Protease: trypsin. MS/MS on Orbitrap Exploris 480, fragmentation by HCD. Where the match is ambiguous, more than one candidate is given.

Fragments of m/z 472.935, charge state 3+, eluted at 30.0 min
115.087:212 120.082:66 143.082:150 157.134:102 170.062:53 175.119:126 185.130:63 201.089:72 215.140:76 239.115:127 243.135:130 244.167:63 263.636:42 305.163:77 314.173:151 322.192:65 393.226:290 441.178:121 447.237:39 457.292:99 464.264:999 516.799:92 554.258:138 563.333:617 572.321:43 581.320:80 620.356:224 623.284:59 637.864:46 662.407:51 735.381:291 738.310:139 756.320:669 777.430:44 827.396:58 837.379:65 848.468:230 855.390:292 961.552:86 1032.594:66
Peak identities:
244.167 y2 +PK
457.292 y4 +GR
620.356 y5 +Y
735.381 y6 +D
848.468 y7 +L
961.552 y8 +L
1032.594 y9 +A
516.799 y9++
581.320 y10++ +E
637.864 y11++ +L
143.082 b2 +AA
115.087 a2
314.173 int. ALE
Proposed peptides:
  AALEALLDYGRPK 0.99
Mods: none
Formula: C64H105N17O19
Bonds covered: 9 of 12
Measured neutral mass: 1415.783 Da
Residues whose order the peaks leave open: G10-R11, P12-K13
Probably mixed in: THSDLSDVVAAFR (3+), giving y1 175.119, b2 239.115, y2 322.192, y3 393.226, b4 441.178, y4 464.264, b5 554.258, y5 563.333, y6 662.407, b7 756.320, y7 777.430, b8 855.390